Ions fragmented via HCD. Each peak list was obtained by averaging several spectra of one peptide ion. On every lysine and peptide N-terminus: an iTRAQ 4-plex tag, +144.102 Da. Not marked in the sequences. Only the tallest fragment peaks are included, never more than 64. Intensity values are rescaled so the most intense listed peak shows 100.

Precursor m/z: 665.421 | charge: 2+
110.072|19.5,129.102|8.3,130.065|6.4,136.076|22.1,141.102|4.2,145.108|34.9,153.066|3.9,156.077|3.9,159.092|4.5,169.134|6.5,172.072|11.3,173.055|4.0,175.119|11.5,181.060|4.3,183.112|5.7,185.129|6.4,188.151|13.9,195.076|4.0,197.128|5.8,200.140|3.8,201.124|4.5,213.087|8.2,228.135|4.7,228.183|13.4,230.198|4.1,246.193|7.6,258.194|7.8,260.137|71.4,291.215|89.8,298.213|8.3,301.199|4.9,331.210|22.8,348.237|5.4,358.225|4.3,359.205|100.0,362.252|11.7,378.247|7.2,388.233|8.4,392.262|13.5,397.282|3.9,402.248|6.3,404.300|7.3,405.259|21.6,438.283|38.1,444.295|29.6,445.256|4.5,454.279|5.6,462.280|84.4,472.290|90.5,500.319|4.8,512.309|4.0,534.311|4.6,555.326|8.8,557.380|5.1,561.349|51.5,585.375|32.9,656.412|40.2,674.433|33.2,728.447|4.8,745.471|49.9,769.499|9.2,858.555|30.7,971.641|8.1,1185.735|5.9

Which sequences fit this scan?
1) DVIIALVGNK, very high

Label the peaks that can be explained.
145.108: whole tag
172.072: int GN
185.129: int IA
260.137: b1
291.215: y1
298.213: int IIA
331.210: a2
359.205: b2
388.233: y2-NH3
397.282: int VIIA
405.259: y2
444.295: a3
445.256: y3-NH3
454.279: b3-H2O
462.280: y3
472.290: b3
557.380: a4
561.349: y4
585.375: b4
656.412: b5
674.433: y5
728.447: y6-NH3
745.471: y6
769.499: b6
858.555: y7
971.641: y8

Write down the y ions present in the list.
y1, y2, y3, y4, y5, y6, y7 and y8.

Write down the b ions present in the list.
b1, b2, b3, b4, b5 and b6.